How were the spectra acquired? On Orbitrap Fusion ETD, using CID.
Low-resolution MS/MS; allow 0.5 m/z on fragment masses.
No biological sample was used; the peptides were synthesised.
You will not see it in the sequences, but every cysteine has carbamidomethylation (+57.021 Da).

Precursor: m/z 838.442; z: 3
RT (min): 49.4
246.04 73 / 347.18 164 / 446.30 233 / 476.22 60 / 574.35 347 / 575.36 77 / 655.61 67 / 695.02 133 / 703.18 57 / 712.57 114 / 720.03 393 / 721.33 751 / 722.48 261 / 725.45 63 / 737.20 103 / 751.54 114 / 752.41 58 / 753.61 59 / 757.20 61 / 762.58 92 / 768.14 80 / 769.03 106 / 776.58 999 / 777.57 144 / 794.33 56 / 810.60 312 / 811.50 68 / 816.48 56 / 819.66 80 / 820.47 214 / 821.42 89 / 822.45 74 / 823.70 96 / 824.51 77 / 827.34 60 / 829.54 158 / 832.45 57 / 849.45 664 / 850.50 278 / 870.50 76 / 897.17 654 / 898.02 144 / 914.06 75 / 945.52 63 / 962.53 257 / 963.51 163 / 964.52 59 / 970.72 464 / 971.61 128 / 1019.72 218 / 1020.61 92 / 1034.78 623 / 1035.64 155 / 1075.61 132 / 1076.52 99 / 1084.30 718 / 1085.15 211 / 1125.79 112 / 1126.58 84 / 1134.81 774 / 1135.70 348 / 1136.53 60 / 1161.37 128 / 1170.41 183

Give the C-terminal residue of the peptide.
The residue is arginine (R).

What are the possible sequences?
  YALQPLDHEELELLQFQVTAR (0.99)

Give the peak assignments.
y2 = 246.04 | y3 = 347.18 | y4 = 446.30 | b4 = 476.22 | y5 = 574.35 | y5 isotope = 575.36 | b11^2+ = 655.61 | b12^2+ = 720.03 | y6 = 721.33 | y6 isotope = 722.48 | b13^2+ = 776.58 | y7 = 849.45 | y7 isotope = 850.50 | b15^2+ = 897.17 | y8-NH3 = 945.52 | y8 = 962.53 | y8 isotope = 963.51 | b16^2+ = 970.72 | y17^2+ = 1019.72 | b17^2+ = 1034.78 | y9 = 1075.61 | y9 isotope = 1076.52 | b18^2+ = 1084.30 | b19-H2O^2+ = 1125.79 | b19^2+ = 1134.81 | b20^2+ = 1170.41

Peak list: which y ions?
y2, y3, y4, y5, y6, y7, y8, y9 and y17.

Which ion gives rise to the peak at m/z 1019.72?
mz=1019.72; ion=y17^2+; description=the last 17 residues (PLDHEELELLQFQVTAR), charge 2+

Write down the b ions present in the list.
b4, b11, b12, b13, b15, b16, b17, b18, b19 and b20.